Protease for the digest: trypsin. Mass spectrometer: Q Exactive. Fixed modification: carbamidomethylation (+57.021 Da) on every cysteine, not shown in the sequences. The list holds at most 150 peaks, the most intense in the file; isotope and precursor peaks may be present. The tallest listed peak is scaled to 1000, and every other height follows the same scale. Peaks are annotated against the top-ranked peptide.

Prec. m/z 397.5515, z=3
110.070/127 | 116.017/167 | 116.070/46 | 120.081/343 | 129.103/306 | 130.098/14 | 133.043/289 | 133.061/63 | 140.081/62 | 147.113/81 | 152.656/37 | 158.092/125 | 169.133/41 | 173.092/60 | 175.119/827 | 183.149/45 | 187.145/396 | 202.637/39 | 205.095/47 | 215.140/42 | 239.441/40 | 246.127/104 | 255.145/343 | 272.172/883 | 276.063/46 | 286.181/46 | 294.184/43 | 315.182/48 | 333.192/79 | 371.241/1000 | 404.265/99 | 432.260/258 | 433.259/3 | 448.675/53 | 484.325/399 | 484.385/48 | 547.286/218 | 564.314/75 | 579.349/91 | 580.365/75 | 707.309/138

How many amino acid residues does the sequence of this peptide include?
The peptide has 10 residues.

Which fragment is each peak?
120.081 [Imm-F], 133.043 [Imm-C(cam)], 158.092 [y1-NH3], 175.119 [y1], 205.095 [internal-GF], 255.145 [y2-NH3], 272.172 [y2], 276.063 [internal-DC], 315.182 [b3-H2O], 333.192 [b3], 371.241 [y3], 404.265 [a4], 432.260 [b4], 433.259 [b4 13C], 484.325 [y4], 547.286 [b5]

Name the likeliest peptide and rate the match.
KGFVDCIVPR
Confidence: confident

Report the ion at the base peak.
m/z 371.241 represents y3, namely the last 3 residues (VPR), charge 1+.

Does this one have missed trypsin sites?
1 (after K1).

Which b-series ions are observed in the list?
b3, b4 and b5.

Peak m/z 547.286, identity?
Peak at m/z 547.286, assigned b5: the first 5 residues (KGFVD), charge 1+.